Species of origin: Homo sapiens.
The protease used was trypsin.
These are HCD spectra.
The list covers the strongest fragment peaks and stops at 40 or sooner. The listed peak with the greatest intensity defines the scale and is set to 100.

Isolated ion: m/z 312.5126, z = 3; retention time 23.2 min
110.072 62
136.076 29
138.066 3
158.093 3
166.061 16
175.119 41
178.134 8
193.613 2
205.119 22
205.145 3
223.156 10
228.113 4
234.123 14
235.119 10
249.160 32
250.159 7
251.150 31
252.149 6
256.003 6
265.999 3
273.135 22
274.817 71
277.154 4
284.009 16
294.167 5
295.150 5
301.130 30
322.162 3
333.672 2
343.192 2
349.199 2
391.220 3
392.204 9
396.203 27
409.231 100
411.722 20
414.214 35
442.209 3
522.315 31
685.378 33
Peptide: LHYLPHR [99%]
Modified residues: none; Theoretical neutral mass: 934.5137 Da; Error: +2.4 ppm; Matched intensity: 87%; Protein match: Doublecortin domain-containing protein 2B (DCDC2B, A2VCK2); Taxon: Homo sapiens
Peak assignments: 175.119 -> y1; 409.231 -> y3; 205.119 -> y3^2; 522.315 -> y4; 685.378 -> y5; 343.192 -> y5^2; 411.722 -> y6^2; 274.817 -> y6^3; 251.150 -> b2; 414.214 -> b3; 158.093 -> y1-17; 294.167 -> y2-18; 295.150 -> y2-17; 391.220 -> y3-18; 392.204 -> y3-17; 396.203 -> b3-18; 223.156 -> a2; 235.119 -> internal PH; 249.160 -> internal YL-28; 273.135 -> internal HY-28; 277.154 -> internal YL; 301.130 -> internal HY; 110.072 -> immonium H; 136.076 -> immonium Y